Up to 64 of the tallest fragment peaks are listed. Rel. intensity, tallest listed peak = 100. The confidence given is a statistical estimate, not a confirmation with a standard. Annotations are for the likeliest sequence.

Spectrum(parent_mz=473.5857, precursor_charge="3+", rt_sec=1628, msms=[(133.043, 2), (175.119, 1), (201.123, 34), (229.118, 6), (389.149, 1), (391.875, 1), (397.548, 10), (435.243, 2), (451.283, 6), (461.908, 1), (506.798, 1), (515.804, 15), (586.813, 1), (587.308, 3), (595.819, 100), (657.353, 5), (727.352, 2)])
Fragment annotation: 175.119 y1+ | 451.283 y7++ | 515.804 y8++ | 595.819 y9++ | 397.548 y9+++ | 435.243 y10+++ | 229.118 b2+ | 389.149 b3+ | 506.798 y8-H2O++ | 586.813 y9-H2O++ | 587.308 y9-NH3++ | 201.123 a2+ | 133.043 imm(C(cam))
Proposed peptide: DIC[Carbamidomethyl]ESILERKR
Assignment confidence: 0.90
Modifications: carbamidomethylation on C3
Formula: C58H103N19O20S
Calculated monoisotopic mass: 1417.7347 Da
Mass error: +0.4 ppm
Share of listed intensity explained: 95%
Bonds covered: 5 of 10
Precursor neutral mass: 1417.735 Da

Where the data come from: The sample: run type: standard. The spectra were recorded with HCD fragmentation. Source: synthetic peptides.